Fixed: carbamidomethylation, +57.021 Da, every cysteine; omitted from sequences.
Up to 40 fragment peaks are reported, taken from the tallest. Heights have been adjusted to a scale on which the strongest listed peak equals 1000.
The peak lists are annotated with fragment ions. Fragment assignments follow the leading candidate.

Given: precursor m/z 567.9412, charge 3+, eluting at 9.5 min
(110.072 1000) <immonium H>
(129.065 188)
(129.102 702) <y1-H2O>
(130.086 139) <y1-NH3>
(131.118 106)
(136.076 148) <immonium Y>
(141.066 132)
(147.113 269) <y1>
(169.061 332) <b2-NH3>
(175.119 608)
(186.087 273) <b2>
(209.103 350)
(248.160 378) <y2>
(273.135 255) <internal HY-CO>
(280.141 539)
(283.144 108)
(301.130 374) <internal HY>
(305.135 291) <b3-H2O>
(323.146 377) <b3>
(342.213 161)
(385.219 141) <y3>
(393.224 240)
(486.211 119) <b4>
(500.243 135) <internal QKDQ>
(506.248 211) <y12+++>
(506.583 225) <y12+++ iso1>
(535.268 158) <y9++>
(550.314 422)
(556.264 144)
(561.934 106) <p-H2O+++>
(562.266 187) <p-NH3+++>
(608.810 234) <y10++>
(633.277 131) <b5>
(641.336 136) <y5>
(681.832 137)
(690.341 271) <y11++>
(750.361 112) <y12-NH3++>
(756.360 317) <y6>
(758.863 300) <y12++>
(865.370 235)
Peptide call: GQHYFGQKDQQHTK
Confidence: 99%
Mods: none | Elemental formula: C74H108N24O23 | Monoisotopic mass: 1700.8019 Da | Error: -0.1 ppm | Share of listed intensity explained: 68% | Backbone bonds with an ion: 9 of 13 | Precursor neutral mass: 1700.802 Da

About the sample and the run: This one is from Homo sapiens. Sample conditions: material: ejaculated spermatozoa. Cleavage enzyme: trypsin. The method of fragmentation was HCD.